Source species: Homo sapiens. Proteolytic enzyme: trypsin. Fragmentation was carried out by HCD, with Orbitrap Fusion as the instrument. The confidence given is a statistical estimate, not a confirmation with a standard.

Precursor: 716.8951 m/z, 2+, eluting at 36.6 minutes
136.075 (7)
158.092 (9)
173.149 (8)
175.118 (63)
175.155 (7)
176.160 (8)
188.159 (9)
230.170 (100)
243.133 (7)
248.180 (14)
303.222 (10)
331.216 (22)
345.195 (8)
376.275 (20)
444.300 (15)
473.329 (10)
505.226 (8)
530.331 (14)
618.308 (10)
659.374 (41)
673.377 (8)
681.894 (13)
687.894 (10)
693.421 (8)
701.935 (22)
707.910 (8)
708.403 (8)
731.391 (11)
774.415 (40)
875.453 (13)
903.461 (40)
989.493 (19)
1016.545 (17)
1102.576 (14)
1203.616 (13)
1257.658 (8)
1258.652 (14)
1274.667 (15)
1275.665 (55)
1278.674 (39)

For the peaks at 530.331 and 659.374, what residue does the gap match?
With a residue mass of 129.043, glutamate (E) matches the gap of 129.043.

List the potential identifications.
* [+229.1629]-TISQDEILER 99%

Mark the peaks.
175.118,y1
530.331,y4
659.374,y5
989.493,y8
1102.576,y9
331.216,b1
444.300,b2
774.415,b5
903.461,b6
1016.545,b7
1258.652,b9
158.092,y1-NH3
303.222,a1
243.133,int EI
230.170,intact tag

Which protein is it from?
Peroxisomal bifunctional enzyme (EHHADH, Q08426), residues 613 to 622.

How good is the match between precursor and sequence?
Error in ppm: -1.1 (calculated m/z 716.8959).